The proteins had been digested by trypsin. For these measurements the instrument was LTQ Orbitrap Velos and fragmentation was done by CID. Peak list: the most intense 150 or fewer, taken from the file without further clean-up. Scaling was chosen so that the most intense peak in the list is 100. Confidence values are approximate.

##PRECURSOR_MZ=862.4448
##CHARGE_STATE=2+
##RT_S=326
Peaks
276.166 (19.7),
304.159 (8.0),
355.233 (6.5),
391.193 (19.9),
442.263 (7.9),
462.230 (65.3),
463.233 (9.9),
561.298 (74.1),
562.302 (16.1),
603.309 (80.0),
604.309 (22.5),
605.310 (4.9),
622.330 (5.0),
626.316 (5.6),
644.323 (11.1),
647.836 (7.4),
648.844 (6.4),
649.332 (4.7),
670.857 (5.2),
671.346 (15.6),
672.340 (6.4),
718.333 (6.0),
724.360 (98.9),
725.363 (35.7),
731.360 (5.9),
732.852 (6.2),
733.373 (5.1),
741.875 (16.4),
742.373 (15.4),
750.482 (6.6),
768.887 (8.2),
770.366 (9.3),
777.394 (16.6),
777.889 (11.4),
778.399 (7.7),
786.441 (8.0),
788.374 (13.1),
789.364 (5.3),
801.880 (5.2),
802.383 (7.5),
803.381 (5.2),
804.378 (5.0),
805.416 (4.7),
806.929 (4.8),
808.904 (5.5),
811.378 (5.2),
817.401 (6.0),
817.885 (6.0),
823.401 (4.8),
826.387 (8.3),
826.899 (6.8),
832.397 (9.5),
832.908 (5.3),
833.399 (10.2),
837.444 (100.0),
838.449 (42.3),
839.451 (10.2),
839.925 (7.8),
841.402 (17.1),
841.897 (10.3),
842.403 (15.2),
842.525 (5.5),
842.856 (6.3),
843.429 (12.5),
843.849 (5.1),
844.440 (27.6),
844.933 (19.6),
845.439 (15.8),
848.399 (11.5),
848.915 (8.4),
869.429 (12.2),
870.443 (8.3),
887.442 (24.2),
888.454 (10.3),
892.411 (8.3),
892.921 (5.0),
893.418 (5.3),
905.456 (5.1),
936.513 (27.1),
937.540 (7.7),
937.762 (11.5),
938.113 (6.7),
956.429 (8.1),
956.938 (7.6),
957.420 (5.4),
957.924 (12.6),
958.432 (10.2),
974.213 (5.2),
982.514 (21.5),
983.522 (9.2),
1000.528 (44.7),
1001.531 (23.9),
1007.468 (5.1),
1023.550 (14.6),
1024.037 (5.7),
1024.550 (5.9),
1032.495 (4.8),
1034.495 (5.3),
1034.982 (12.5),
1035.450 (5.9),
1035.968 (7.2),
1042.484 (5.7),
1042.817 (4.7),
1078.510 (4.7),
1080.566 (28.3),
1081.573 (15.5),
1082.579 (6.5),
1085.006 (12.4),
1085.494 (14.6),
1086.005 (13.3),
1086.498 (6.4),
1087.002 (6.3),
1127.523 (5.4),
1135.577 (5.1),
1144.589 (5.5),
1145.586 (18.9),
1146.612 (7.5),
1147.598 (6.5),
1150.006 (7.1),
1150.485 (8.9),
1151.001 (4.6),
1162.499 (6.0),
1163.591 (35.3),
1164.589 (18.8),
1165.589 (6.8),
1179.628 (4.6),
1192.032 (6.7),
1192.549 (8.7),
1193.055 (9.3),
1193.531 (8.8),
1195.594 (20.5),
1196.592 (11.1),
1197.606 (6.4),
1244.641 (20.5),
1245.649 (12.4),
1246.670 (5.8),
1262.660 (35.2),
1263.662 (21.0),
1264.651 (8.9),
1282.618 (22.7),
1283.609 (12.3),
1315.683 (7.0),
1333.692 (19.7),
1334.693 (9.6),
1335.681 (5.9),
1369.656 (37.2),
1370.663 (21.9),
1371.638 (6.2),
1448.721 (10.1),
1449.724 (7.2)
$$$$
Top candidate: GIALSSDGSVLYVADTR (secure, 99%)
Mods: none; Error: -2.2 ppm; Share of listed intensity explained: 57%; Backbone bonds with an ion: 14 of 16; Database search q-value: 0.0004; Order taken from the database: G1-I2, T16-R17
Interpreted peaks:
mz,ion
276.166,y2
391.193,y3
462.230,y4
561.298,y5
724.360,y6
837.444,y7
936.513,y8
1023.550,y9
1080.566,y10
1195.594,y11
1282.618,y12
1369.656,y13
741.875,y14 2+
777.394,y15 2+
355.233,b4
442.263,b5
644.323,b7
788.374,b9
887.442,b10
1000.528,b11
1163.591,b12
1262.660,b13
1333.692,b14
1448.721,b15
626.316,b7-H2O
770.366,b9-H2O
869.429,b10-H2O
982.514,b11-H2O
1145.586,b12-H2O
1244.641,b13-H2O
1315.683,b14-H2O
463.233,y4 isotope
562.302,y5 isotope
725.363,y6 isotope
742.373,y14 2+ isotope
838.449,y7 isotope
839.451,y7 2nd isotope
983.522,b11-H2O isotope
1001.531,b11 isotope
1024.550,y9 isotope
1081.573,y10 isotope
1082.579,y10 2nd isotope
1164.589,b12 isotope
1165.589,b12 2nd isotope
1196.592,y11 isotope
1197.606,y11 2nd isotope
1245.649,b13-H2O isotope
1263.662,b13 isotope
1334.693,b14 isotope
1370.663,y13 isotope
1449.724,b15 isotope